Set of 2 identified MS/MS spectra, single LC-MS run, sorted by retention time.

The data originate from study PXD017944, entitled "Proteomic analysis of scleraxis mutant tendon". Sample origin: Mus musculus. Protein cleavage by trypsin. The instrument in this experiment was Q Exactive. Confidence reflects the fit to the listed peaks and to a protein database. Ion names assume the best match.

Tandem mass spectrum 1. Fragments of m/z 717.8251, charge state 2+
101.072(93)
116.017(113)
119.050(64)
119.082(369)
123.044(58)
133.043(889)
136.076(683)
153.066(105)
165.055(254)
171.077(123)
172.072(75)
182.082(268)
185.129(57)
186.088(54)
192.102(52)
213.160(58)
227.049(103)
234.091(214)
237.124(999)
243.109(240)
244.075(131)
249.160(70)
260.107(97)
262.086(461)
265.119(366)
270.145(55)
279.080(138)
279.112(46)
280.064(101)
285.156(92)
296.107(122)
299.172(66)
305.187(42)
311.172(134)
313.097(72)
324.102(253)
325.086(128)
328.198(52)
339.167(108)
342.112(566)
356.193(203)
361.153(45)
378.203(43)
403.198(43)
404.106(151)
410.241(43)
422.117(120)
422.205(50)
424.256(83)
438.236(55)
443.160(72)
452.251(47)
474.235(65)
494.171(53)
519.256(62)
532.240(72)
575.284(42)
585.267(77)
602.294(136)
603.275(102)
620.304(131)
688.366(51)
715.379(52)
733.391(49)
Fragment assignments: 182.082 y1, 342.112 y2, 443.160 y3, 265.119 b2, 378.203 b3, 620.304 b6, 733.391 b7, 324.102 y2-H2O, 532.240 b5-NH3, 602.294 b6-H2O, 603.275 b6-NH3, 715.379 b7-H2O, 237.124 a2, 243.109 int(GNA), 285.156 int(LGN), 299.172 int(NAL), 356.193 int(LGNA), 361.153 int(VC(cam)T), 404.106 int(C(cam)TC(cam)-H2O), 422.117 int(C(cam)TC(cam)), 474.235 int(LVC(cam)T), 133.043 Imm-C(cam), 136.076 Imm-Y
Plausible peptides:
  TYLGNALVC(cam)TC(cam)Y - high, 99%
Elemental formula: C62H95N15O20S2; Cleavages seen: 7 of 11; Protein match: Fibronectin (Fn1, P11276); Observed mass: 1433.636 Da; Peptide ends: one end was not made by the enzyme

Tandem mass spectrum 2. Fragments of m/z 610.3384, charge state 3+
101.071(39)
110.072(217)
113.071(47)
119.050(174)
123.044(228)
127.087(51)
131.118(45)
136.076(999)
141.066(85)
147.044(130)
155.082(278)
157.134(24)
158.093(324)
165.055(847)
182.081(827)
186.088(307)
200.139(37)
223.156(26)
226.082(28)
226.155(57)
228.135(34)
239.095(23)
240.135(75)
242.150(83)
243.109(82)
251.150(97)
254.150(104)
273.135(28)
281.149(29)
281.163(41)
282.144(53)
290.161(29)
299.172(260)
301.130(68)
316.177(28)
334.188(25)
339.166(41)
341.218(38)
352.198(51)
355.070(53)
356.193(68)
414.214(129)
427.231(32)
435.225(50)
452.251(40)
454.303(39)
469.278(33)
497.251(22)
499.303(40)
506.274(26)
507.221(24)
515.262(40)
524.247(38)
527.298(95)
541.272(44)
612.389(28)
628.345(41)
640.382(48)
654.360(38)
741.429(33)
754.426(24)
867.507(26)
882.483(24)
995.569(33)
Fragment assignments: 182.081 y1, 281.149 y2, 435.225 y4, 186.088 b2, 299.172 b3, 427.231 b4, 541.272 b5, 654.360 b6, 281.163 b3-H2O, 282.144 b3-NH3, 524.247 b5-NH3, 158.093 a2, 127.087 int(PG-CO), 155.082 int(PG), 200.139 int(NI-CO), 223.156 int(HL-CO), 228.135 int(NI), 242.150 int(LQ), 243.109 int(QN), 251.150 int(HL), 254.150 int(PGV), 273.135 int(YH-CO), 301.130 int(YH), 334.188 int(HLT-H2O), 341.218 int(NII), 352.198 int(HLT), 356.193 int(LQN), 414.214 int(LYH), 454.303 int(NIIL), 469.278 int(LQNI), 515.262 int(YHLT), 527.298 int(ILYH), 101.071 Imm-Q, 110.072 Imm-H, 136.076 Imm-Y
Plausible peptides:
  NALQNIILYHLTPGVY - high, 99%
Elemental formula: C86H133N21O23; Cleavages seen: 8 of 15; Protein match: Periostin (Postn, Q62009); Observed mass: 1827.993 Da; Peptide ends: one end was not made by the enzyme